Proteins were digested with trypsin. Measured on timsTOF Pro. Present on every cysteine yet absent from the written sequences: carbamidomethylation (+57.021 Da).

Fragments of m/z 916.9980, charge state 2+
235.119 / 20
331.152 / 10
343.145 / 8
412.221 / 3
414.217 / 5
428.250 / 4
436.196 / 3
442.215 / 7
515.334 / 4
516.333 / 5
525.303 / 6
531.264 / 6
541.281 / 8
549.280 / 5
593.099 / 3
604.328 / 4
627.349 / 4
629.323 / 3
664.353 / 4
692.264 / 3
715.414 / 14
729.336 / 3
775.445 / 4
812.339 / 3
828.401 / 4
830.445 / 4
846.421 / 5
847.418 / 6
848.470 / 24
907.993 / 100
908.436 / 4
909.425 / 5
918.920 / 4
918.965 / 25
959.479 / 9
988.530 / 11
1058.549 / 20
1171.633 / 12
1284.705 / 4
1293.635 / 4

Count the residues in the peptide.
It has 16 residues.

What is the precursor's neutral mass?
1831.981 Da [(m/z − 1.00728) × 2].

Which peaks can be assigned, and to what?
  515.334 y4
  715.414 y6
  830.445 y7
  959.479 y8
  1058.549 y9
  1171.633 y10
  1284.705 y11
  848.470 y15²⁺
  235.119 b2
  436.196 b4
  549.280 b5
  775.445 b7
  627.349 y5-NH3
  331.152 b3-H2O
  531.264 b5-H2O
  907.993 parent-H2O²⁺
  412.221 int PNSI
  428.250 int NSIL
  525.303 int PNSIL

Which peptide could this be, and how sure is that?
HPNSILIVEDAENIIR 99%

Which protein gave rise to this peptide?
AAA+ ATPase domain-containing protein (JYZ213_LOCUS10008, A0A813YWW6, Adineta steineri), residues 314 to 329; the same sequence is also encoded elsewhere (other genes: 4).

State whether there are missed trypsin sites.
None were missed.

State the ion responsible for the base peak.
m/z: 907.993 | Ion: parent-H2O²⁺ | Description: the whole peptide after loss of water

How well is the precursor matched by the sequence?
Calculated m/z: 916.9969; error: +1.2 ppm.